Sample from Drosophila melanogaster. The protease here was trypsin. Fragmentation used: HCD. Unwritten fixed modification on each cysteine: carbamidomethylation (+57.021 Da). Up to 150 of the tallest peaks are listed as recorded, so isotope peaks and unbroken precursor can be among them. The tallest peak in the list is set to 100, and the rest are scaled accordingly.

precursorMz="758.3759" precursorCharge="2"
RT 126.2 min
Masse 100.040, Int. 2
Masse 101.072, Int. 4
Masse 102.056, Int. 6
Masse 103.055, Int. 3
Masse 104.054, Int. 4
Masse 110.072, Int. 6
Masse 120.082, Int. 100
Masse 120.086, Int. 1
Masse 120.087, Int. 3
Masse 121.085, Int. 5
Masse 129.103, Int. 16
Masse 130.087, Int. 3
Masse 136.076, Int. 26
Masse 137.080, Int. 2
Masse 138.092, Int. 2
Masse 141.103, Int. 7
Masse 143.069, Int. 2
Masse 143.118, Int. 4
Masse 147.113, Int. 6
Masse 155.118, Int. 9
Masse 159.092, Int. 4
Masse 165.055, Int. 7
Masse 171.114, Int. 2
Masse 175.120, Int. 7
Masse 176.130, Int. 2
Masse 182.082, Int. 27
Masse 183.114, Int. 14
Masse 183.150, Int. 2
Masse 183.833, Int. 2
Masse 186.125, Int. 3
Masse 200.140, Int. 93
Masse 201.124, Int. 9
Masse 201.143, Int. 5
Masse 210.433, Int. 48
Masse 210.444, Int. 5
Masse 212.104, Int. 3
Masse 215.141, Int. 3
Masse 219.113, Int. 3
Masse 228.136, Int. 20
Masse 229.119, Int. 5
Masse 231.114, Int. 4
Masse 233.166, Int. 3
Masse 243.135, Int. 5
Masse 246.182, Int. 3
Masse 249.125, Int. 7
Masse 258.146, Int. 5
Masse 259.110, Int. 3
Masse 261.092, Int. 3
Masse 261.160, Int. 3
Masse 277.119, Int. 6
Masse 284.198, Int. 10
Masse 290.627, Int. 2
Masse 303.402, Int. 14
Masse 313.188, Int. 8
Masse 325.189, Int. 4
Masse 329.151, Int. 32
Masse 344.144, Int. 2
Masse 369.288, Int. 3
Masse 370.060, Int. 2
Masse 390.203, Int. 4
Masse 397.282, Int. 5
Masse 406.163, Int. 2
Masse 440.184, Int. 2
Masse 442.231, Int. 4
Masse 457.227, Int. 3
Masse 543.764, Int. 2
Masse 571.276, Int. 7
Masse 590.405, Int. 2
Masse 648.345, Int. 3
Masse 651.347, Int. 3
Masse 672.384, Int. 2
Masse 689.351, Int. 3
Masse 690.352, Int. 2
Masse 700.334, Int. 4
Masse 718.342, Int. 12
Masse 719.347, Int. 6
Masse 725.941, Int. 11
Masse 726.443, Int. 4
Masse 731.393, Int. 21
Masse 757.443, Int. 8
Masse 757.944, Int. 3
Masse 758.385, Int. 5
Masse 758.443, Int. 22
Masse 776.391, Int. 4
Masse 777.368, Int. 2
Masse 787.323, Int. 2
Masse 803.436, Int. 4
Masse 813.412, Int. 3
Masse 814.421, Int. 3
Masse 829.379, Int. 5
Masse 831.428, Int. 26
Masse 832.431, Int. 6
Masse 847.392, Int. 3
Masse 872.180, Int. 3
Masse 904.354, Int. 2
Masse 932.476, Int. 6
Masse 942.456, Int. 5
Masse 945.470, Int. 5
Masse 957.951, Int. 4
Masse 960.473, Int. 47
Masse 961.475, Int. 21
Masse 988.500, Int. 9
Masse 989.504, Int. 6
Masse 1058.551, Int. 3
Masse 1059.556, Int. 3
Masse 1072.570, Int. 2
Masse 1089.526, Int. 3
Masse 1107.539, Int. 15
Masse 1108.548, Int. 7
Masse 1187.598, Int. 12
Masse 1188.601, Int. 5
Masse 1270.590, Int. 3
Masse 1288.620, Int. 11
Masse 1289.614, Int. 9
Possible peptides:
1) NLPSKEEFLEFY (confidence 99%)
Elemental formula: C72H102N14O22
Calculated monoisotopic mass: 1514.7293 Da
Explained intensity: 48%
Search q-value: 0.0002
Source protein: Acyl-CoA binding protein 6, isoform A (Acbp6, Q9VS21)
Location: 16-27
Taxon: Drosophila melanogaster
Termini: one end was not made by the enzyme
Order not fixed by the main ion series: N1-L2, S4-E6
Peak identities:
m/z 102.056: immonium E
m/z 120.082: immonium F
m/z 121.085: immonium F isotope
m/z 136.076: immonium Y
m/z 137.080: immonium Y isotope
m/z 182.082: y1
m/z 200.140: a2
m/z 201.143: a2 isotope
m/z 215.141: int LE-CO
m/z 228.136: b2
m/z 233.166: int FL-CO
m/z 243.135: int LE
m/z 249.125: int EF-CO
m/z 258.146: int KE
m/z 259.110: int EF-H2O
m/z 261.160: int FL
m/z 277.119: int EF
m/z 313.188: int PSK
m/z 325.189: b3
m/z 329.151: y2
m/z 390.203: int EFL
m/z 406.163: int EEF
m/z 440.184: y3-H2O
m/z 442.231: int PSKE
m/z 543.764: y8-H2O++
m/z 571.276: y4
m/z 651.347: b6-H2O
m/z 700.334: y5-H2O
m/z 718.342: y5
m/z 719.347: y5 isotope
m/z 829.379: y6-H2O
m/z 847.392: y6
m/z 945.470: b8
m/z 1058.551: b9
m/z 1059.556: b9 isotope
m/z 1187.598: b10
m/z 1188.601: b10 isotope
m/z 1270.590: y10-H2O
m/z 1288.620: y10
m/z 1289.614: y10 isotope